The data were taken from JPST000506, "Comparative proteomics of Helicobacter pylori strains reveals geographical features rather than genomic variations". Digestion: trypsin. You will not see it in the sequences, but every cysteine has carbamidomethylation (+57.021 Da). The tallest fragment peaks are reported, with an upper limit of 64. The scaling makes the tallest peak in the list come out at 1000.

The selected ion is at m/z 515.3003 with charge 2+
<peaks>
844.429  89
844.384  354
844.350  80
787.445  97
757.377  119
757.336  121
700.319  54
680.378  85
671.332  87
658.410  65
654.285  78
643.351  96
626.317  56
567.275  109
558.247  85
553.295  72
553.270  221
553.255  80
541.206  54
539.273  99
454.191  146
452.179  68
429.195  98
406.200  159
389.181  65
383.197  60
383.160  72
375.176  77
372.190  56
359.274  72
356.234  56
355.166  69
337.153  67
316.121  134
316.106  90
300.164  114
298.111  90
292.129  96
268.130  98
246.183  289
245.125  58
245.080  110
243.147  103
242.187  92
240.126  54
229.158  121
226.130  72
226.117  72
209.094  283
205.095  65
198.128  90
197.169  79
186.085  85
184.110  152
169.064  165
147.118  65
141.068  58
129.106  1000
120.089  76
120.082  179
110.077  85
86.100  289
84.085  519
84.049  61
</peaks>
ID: NKEDAILKV (0.90)
PTMs: none; Molecular formula: C45H80N12O15; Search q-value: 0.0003; Protein match: Ribosome-recycling factor (frr, P56398); Observed mass: 1028.586 Da; Residues whose order the peaks leave open: N1-K2, D4-A5, K8-V9
Peak assignments: 246.183: y2; 658.410: y6; 787.445: y7; 243.147: b2; 372.190: b3; 558.247: b5; 671.332: b6; 229.158: y2-NH3; 226.117: b2-NH3; 355.166: b3-NH3